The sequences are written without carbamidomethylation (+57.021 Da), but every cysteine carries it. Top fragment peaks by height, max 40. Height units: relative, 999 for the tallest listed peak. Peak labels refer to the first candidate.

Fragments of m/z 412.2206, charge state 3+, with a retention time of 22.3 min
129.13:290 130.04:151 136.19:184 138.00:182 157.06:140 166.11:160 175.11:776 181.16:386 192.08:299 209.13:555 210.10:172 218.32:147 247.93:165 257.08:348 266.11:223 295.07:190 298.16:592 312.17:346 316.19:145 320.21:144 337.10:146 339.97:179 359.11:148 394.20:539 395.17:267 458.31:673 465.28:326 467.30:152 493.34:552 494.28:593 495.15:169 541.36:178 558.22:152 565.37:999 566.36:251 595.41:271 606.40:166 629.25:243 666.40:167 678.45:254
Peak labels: 175.11 [y1 +R] | 312.17 [y2 +H] | 558.22 [y4 +M(+15.99)V] | 629.25 [y5 +A] | 209.13 [b2 +AH] | 266.11 [b3 +G] | 337.10 [b4 +A] | 394.20 [b5 +G] | 493.34 [b6 +V] | 606.40 [b7 +I] | 181.16 [a2] | 157.06 [y1-H2O or y2^2+]
ID: AHGAGVIAM(+15.99)VHR, probability 99%
Formula: C52H87N19O14S
Intensity explained: 35%
Cleavages seen: 9 of 11
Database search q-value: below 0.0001
Taxon: Mycolicibacterium smegmatis
Order not shown by the fragments: A1-H2, M9-V10

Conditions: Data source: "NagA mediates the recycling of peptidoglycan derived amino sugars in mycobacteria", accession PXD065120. The sample derives from Mycolicibacterium smegmatis. Sample conditions: material: whole cells; medium: Middlebrook 7H9; time: mid-exponential phase (OD600 0.8); genotype: nagA deletion mutant. Peptides were generated by digestion with trypsin. Source instrument: Orbitrap Fusion. Expect fragment mass errors of up to 0.5 m/z.